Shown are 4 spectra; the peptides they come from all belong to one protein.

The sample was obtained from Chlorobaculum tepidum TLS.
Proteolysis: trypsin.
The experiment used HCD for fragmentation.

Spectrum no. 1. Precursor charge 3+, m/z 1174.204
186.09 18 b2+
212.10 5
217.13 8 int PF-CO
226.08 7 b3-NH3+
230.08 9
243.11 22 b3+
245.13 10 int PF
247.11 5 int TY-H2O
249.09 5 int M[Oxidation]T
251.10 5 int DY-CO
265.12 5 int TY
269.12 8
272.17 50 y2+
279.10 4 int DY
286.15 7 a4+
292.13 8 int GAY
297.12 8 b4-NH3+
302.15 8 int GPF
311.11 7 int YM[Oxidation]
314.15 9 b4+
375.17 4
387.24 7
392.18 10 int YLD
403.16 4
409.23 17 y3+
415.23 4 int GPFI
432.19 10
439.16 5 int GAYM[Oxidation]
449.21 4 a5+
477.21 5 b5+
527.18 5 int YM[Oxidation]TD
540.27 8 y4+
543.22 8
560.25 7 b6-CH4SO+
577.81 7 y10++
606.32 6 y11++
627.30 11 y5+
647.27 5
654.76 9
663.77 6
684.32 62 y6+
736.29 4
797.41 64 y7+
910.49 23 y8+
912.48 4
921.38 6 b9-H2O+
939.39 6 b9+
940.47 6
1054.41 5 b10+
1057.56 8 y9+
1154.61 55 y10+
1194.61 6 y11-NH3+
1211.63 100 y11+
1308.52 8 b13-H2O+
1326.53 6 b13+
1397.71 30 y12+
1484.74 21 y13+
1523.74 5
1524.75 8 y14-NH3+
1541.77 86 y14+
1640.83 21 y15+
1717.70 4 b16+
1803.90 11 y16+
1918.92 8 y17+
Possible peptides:
1) GQGAYM[Oxidation]TDVDGNTYLDYVGSWGPFILGSMHPR (very high)

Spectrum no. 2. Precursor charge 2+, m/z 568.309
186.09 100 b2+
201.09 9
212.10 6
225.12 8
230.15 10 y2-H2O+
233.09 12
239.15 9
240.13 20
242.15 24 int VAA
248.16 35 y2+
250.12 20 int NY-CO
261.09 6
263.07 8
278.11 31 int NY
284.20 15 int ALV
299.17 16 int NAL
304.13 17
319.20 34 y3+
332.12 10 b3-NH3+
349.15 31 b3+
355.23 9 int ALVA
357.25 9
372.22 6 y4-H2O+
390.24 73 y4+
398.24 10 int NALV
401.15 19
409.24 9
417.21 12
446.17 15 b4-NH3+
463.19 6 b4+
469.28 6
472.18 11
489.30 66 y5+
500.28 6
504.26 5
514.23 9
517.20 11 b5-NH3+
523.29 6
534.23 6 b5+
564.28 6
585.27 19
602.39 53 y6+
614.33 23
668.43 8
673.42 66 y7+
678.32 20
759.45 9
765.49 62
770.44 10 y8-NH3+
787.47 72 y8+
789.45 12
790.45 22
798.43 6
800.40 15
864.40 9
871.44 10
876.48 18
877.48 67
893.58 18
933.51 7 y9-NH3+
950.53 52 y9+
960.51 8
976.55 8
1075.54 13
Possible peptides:
1) ANYNALVAATK (very high)

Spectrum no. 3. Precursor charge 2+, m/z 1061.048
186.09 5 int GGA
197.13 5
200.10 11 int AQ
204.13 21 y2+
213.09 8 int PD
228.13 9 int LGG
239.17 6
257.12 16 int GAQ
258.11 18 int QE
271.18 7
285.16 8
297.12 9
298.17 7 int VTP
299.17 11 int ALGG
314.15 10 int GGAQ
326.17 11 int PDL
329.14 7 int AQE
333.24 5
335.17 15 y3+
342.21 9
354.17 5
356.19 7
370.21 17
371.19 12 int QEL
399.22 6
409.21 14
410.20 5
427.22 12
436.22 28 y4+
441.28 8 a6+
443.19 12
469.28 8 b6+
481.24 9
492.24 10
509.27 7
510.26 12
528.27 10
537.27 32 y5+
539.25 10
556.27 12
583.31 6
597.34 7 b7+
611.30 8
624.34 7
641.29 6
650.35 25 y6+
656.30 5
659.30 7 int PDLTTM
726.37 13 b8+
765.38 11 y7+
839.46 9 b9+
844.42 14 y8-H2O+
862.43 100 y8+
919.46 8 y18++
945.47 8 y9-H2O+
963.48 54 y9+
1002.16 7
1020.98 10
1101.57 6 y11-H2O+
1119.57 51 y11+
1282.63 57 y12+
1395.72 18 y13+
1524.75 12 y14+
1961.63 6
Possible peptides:
1) VALGGAQELYGVTPDLTTMGK (very high)

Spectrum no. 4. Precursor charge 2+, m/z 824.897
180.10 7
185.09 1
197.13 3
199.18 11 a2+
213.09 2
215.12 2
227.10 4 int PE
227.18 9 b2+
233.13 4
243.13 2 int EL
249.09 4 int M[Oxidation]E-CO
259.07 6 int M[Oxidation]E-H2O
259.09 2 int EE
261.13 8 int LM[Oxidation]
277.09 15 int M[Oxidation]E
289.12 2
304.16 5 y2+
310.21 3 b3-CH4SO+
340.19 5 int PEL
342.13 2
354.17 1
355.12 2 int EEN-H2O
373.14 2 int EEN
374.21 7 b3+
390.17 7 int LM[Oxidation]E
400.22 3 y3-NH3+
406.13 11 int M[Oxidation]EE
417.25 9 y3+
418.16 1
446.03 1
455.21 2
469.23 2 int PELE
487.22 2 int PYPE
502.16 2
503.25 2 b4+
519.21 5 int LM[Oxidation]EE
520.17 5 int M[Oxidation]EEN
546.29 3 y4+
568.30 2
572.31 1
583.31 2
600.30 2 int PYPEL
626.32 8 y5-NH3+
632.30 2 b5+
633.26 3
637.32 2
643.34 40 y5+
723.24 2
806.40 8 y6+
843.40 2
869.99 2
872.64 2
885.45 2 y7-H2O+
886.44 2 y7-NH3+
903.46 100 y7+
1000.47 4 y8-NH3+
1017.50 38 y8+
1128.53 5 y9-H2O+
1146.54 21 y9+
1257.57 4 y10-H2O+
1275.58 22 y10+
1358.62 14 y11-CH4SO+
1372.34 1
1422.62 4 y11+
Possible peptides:
1) ILM[Oxidation]EENPYPELER (very high)

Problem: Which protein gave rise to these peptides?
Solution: Glutamate-1-semialdehyde 2,1-aminomutase (hemL, Q8KAQ7).

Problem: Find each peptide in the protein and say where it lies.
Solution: GQGAYMTDVDGNTYLDYVGSWGPFILGSMHPR (42-73), VALGGAQELYGVTPDLTTMGK (249-269), ILMEENPYPELER (318-330), ANYNALVAATK (421-431).

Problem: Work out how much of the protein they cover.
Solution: 77 of the 431 residues, or 18%.